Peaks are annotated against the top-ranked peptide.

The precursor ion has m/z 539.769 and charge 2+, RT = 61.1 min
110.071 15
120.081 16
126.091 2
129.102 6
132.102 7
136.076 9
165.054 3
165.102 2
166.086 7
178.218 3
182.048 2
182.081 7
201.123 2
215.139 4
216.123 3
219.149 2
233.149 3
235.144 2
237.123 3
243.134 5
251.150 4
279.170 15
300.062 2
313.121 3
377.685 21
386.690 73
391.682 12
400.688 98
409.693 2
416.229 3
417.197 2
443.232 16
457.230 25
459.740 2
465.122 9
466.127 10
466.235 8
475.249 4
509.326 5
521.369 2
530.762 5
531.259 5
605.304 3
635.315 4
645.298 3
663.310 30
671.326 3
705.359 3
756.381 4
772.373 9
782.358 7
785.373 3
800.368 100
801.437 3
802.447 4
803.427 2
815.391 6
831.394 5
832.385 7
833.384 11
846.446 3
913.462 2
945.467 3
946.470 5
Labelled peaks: {"166.09": "y1", "279.17": "y2", "416.23": "y3", "475.25": "y7++", "663.31": "b5", "800.37": "b6", "400.69": "b6++", "457.23": "b7++", "803.43": "y6-NH3", "645.30": "b5-H2O", "782.36": "b6-H2O", "391.68": "b6-H2O++", "635.32": "a5", "772.37": "a6", "530.76": "precursor-H2O++", "531.26": "precursor-NH3++", "251.15": "int(HI)", "110.07": "immonium H", "120.08": "immonium F"}
First choice: EERTFHIF (confidence 99%)
PTMs: none; Formula: C50H71N13O14; Explained intensity: 56%; Observed mass: 1077.523 Da

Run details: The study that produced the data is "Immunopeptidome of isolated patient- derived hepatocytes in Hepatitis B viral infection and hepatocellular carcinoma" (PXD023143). Sample species: Homo sapiens. Sample conditions: extract: HLA-I bound peptides (immunoprecipitation). Peptides analyzed as is, no protease digest. Instrument: Orbitrap Fusion Lumos; fragmentation: HCD.